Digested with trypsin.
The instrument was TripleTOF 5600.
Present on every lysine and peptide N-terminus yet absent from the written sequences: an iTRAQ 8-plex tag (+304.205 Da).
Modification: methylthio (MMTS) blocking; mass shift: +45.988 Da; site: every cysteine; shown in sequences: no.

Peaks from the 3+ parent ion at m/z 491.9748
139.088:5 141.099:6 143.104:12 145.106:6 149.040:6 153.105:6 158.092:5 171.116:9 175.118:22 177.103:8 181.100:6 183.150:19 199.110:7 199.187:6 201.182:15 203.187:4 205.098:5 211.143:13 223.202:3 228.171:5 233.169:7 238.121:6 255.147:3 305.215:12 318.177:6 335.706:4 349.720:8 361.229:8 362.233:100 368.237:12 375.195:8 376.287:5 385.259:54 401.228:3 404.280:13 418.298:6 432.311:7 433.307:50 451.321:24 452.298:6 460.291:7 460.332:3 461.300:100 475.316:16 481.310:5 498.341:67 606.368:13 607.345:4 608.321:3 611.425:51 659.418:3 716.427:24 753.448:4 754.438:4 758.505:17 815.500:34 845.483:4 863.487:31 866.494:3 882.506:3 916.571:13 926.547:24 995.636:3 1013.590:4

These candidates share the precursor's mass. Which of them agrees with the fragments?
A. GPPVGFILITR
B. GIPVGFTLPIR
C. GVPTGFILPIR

C
The matched b and y ions number 2 for A, 5 for B and 11 for C.

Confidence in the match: 99%
Explained peaks:
y1 175.118
y3 385.259
y4 498.341
y5 611.425
y6 758.505
y7 815.500
y8 916.571
b1 362.233
b2 461.300
b5 716.427
b6 863.487
y1-NH3 158.092
y4-NH3 481.310
b6-H2O 845.483
a2 433.307
internal GF-CO 177.103
internal LP-CO 183.150
internal PT 199.110
internal GF 205.098
internal LP 211.143
intact tag 305.215